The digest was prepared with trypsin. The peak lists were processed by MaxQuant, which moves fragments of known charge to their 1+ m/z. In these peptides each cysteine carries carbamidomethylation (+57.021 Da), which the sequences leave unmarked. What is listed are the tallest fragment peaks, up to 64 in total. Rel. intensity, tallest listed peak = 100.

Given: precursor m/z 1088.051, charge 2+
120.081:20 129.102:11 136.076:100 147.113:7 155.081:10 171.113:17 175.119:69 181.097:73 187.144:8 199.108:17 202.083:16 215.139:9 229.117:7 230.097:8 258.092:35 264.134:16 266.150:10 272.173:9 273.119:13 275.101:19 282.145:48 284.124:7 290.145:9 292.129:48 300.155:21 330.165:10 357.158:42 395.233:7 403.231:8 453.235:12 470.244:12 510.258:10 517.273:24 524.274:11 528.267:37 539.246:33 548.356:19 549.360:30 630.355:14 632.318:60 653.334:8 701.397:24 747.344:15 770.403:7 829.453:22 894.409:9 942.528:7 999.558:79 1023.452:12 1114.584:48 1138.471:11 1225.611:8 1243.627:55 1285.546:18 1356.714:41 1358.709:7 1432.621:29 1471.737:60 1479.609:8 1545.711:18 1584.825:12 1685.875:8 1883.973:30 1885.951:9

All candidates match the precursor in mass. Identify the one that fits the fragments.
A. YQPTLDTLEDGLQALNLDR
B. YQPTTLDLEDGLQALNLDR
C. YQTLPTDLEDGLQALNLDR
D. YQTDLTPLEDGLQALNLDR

B, YQPTTLDLEDGLQALNLDR. Count of matched b and y ions: 16 for A, 18 for B, 16 for C and 15 for D.

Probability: 99%
Peak labels:
175.119: y1
290.145: y2
403.231: y3
517.273: y4
630.355: y5
701.397: y6
829.453: y7
942.528: y8
999.558: y9
1114.584: y10
1243.627: y11
1356.714: y12
1471.737: y13
1584.825: y14
1685.875: y15
1883.973: y17
292.129: b2
1885.951: b17
273.119: y2-NH3
1225.611: y11-H2O
275.101: b2-NH3
264.134: a2
171.113: GL internal
181.097: PT-H2O internal
187.144: TL-CO internal
199.108: PT internal
215.139: TL internal
229.117: LD internal
282.145: PTT-H2O internal
300.155: PTT internal
330.165: TLD internal
528.267: PTTLD internal
136.076: imm. Y